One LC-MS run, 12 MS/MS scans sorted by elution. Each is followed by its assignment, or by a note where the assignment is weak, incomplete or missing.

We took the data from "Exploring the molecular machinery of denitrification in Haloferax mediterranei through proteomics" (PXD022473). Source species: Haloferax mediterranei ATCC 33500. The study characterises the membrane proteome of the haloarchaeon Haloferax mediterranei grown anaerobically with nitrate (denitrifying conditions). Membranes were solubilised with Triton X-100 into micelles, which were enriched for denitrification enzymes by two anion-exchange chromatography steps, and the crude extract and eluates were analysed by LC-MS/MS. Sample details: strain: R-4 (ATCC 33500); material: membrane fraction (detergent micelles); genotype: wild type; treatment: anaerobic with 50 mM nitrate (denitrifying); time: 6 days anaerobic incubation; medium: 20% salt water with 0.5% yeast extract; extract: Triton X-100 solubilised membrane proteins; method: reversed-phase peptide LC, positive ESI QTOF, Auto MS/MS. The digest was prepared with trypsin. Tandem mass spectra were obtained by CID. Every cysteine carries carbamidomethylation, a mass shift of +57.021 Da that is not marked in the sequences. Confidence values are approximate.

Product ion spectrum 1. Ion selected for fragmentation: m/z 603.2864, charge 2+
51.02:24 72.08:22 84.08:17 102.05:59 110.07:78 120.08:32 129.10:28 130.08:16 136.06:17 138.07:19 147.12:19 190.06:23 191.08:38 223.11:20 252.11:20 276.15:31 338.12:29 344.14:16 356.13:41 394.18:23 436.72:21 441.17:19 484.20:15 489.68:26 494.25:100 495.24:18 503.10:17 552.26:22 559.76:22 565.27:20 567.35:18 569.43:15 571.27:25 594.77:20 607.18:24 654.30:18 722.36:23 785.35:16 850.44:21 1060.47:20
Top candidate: SMHQGIEFQ[+0.9840]K
Conf.: 99%
Mods: deamidation on Q9
Calculated mass: 1204.5547 Da
Mass error: +3.0 ppm
Share of listed intensity explained: 53%
Measured neutral mass: 1204.558 Da
Peak annotations: imm. E = 102.05, imm. H = 110.07, imm. F = 120.08, y1-H2O+ = 129.10, y1-NH3+ = 130.08, y1+ = 147.12, a2+ = 191.08, y2+ = 276.15, b3+ = 356.13, b4+ = 484.20, y8++ = 494.25, y4+ = 552.26, prec-NH3++ = 594.77, b6+ = 654.30, y6+ = 722.36, y7+ = 850.44

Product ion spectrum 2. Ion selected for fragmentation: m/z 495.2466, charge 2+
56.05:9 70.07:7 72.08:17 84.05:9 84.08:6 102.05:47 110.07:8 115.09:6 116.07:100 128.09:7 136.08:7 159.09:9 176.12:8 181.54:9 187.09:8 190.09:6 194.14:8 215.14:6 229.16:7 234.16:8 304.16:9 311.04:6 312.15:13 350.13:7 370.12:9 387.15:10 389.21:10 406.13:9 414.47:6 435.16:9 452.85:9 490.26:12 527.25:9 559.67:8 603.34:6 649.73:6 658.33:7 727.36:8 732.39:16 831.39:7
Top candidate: TQLSDLSEP
Conf.: 55%
Measured neutral mass: 988.479 Da
Peak annotations: imm. P = 70.07, imm. E = 102.05, y1+ = 116.07, b5-H2O+ = 527.25, b6+ = 658.33, b7-H2O+ = 727.36

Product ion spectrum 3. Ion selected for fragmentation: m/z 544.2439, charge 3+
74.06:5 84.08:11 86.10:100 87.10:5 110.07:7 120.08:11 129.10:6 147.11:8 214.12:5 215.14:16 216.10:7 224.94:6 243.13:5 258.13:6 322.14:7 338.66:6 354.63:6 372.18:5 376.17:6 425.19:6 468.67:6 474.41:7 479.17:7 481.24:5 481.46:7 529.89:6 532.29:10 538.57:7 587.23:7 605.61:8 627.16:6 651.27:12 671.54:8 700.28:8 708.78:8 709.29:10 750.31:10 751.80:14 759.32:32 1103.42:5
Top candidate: ITDGPADEYVTHFK + a potassium ion in place of a proton (+37.956 Da) (site open)
Conf.: 40%
Measured neutral mass: 1629.710 Da
Peak annotations: y1++ = 74.06, imm. K-NH3 = 84.08, imm. L/I = 86.10, imm. L/I isotope = 87.10, imm. H = 110.07, imm. F = 120.08, y1+ = 147.11, b2+ = 215.14, y4-NH3++ = 258.13, y4+ = 532.29, prec-NH3+++ = 538.57, y11++ = 651.27, y12-NH3++ = 700.28, y12++ = 708.78, y13-H2O++ = 750.31, y13++ = 759.32

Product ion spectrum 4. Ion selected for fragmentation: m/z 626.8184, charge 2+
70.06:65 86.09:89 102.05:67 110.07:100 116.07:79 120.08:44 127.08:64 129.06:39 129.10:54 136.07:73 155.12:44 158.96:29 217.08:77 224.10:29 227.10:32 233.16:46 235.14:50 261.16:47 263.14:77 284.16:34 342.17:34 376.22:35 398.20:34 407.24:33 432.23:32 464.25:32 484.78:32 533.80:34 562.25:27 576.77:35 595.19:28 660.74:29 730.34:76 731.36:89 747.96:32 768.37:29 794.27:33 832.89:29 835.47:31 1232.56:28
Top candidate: YVLFPATNN[+0.9840]GR
Conf.: 35%
Competing matches: YVLFPATN[+0.9840]NGR (10%)
The fragments leave the site open.
Measured neutral mass: 1251.622 Da
Peak annotations for the leading candidate: imm. P = 70.06, imm. L/I = 86.09, imm. F = 120.08, imm. Y = 136.07, a2+ = 235.14, b2+ = 263.14, b3+ = 376.22, y5+ = 562.25, y7+ = 730.34

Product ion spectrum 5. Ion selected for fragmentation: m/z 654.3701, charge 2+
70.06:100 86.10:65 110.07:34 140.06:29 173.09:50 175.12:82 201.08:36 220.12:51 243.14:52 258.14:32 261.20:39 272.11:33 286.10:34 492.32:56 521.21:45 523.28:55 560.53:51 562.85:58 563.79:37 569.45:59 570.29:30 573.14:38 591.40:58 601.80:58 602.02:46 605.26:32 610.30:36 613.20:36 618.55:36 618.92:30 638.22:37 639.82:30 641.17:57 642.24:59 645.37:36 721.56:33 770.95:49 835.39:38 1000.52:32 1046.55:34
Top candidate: ILLGSVAEQTVR and a sodium ion in place of a proton (+21.982 Da), position not fixed by the fragments
Conf.: 30%
Measured neutral mass: 1306.726 Da
Peak annotations: imm. L/I = 86.10, y1+ = 175.12, prec-H2O++ = 645.37

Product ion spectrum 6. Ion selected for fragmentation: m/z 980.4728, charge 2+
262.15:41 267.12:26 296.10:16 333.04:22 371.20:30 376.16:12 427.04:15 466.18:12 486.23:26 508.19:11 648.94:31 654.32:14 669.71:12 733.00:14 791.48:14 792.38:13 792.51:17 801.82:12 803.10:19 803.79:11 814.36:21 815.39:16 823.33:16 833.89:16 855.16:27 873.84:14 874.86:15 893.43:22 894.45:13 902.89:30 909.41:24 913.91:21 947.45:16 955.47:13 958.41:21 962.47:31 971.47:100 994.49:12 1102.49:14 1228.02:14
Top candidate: VRDDGLYVLDVSQTDSR, carrying a sodium ion in place of a proton (+21.982 Da) at an undetermined site
Conf.: 35%
Measured neutral mass: 1958.931 Da
Peak annotations: y2+ = 262.15, b3+ = 371.20, b4+ = 486.23, y7+ = 814.36, b16++ = 893.43, prec-H2O++ = 971.47

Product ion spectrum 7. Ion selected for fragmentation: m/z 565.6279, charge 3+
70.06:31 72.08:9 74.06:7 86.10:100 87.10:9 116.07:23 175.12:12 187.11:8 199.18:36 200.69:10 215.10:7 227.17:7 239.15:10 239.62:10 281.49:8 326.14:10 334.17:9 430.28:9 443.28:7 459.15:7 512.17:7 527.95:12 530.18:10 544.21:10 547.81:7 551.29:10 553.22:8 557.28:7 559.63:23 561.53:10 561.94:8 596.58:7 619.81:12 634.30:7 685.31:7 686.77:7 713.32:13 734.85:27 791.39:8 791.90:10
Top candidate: LLTETIAEENLGVVR, carrying a calcium ion in place of two protons (+37.947 Da) at an undetermined site
Conf.: 30%
Measured neutral mass: 1693.862 Da
Peak annotations: imm. V = 72.08, imm. T = 74.06, imm. L/I = 86.10, imm. L/I isotope = 87.10, y1+ = 175.12, a2+ = 199.18, b2+ = 227.17, y4+ = 430.28, prec-H2O+++ = 559.63, y11++ = 619.81, y13++ = 734.85, y14++ = 791.39

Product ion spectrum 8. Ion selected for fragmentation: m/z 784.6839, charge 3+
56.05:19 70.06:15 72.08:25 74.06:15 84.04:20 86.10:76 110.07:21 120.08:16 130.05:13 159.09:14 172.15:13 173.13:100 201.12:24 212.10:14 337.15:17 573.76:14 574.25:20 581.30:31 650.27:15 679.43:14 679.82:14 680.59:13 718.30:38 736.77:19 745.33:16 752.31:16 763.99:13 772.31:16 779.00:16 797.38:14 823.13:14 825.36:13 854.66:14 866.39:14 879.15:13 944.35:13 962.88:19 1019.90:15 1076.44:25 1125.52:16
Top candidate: none found
Measured neutral mass: 2351.030 Da

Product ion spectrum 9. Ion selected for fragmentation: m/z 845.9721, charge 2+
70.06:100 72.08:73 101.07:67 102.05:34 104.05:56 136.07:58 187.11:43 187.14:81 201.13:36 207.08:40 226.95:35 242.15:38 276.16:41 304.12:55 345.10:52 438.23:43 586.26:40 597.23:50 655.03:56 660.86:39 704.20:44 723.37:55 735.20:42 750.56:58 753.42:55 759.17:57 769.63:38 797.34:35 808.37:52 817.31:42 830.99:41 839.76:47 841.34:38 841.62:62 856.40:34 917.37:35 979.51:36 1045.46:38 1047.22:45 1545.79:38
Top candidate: not identified
Measured neutral mass: 1689.930 Da

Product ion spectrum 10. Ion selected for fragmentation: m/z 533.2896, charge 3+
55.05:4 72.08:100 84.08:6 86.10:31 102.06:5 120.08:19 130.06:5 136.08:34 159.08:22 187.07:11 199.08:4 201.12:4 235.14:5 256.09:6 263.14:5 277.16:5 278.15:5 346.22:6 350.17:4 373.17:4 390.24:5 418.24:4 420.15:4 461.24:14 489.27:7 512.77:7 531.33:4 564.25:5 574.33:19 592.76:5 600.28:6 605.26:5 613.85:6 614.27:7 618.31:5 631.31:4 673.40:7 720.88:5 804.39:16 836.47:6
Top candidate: DASVYLLYVLDK[+43.0058]R
Conf.: 90%
Mods: carbamylation on K12
Calculated mass: 1596.8512 Da
Mass error: -2.6 ppm
Share of listed intensity explained: 66%
Measured neutral mass: 1596.847 Da
Peak annotations: imm. V = 72.08, imm. L/I = 86.10, imm. Y = 136.08, a2+ = 159.08, b2+ = 187.07, int. VY-CO = 235.14, b3-H2O+ = 256.09, int. VY = 263.14, y2+ = 346.22, int. SVY = 350.17, b4+ = 373.17, int. YLL = 390.24, y3+ = 461.24, y4+ = 574.33, b6-H2O+ = 631.31, y5+ = 673.40, y6+ = 836.47

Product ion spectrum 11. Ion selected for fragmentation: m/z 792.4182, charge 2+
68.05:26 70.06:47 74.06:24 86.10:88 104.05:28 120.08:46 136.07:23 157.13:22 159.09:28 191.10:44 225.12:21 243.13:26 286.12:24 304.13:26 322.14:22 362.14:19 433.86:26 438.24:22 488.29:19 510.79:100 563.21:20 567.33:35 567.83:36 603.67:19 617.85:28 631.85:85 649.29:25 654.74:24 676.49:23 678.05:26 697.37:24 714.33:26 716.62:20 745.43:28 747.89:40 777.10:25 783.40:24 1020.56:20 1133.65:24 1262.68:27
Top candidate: HGPLLNLFQIEMTA
Conf.: 85%
Mods: none
Calculated mass: 1582.8177 Da
Mass error: +2.6 ppm
Share of listed intensity explained: 67%
Measured neutral mass: 1582.822 Da
Termini: one end was not made by the enzyme
Peak annotations: imm. P = 70.06, imm. L/I = 86.10, imm. M = 104.05, imm. F = 120.08, y2+ = 191.10, int. IE-H2O = 225.12, int. IE = 243.13, y3-H2O+ = 304.13, y3+ = 322.14, int. EMT = 362.14, b8-NH3++ = 438.24, int. LNLF = 488.29, b9++ = 510.79, b10++ = 567.33, b10++ isotope = 567.83, b11++ = 631.85, b12++ = 697.37, b7+ = 745.43, b13++ = 747.89, prec-H2O++ = 783.40, b9+ = 1020.56, b10+ = 1133.65, b11+ = 1262.68

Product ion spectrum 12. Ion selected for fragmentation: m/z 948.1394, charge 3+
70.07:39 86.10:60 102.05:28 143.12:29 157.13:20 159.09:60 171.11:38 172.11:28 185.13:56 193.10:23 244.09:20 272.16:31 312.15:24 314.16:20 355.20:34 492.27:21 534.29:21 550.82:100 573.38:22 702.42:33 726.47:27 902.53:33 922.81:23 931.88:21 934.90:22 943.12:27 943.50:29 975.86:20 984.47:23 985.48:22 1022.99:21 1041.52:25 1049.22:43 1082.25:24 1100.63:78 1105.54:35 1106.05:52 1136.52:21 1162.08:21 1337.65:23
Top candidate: AVTTFLELAQSDEWEPTTVEATILR plus a sodium ion in place of a proton (+21.982 Da), site not determined
Conf.: 40%
Measured neutral mass: 2841.396 Da
Peak annotations: imm. P = 70.07, imm. L/I = 86.10, imm. E = 102.05, a2+ = 143.12, int. LA-CO = 157.13, imm. W = 159.09, b2+ = 171.11, int. LA = 185.13, b3+ = 272.16, b4-H2O+ = 355.20, y10++ = 550.82, y5+ = 573.38, y6+ = 702.42, y8+ = 902.53, y17++ = 984.47, y10+ = 1100.63, y19++ = 1105.54, y19++ isotope = 1106.05, y20++ = 1162.08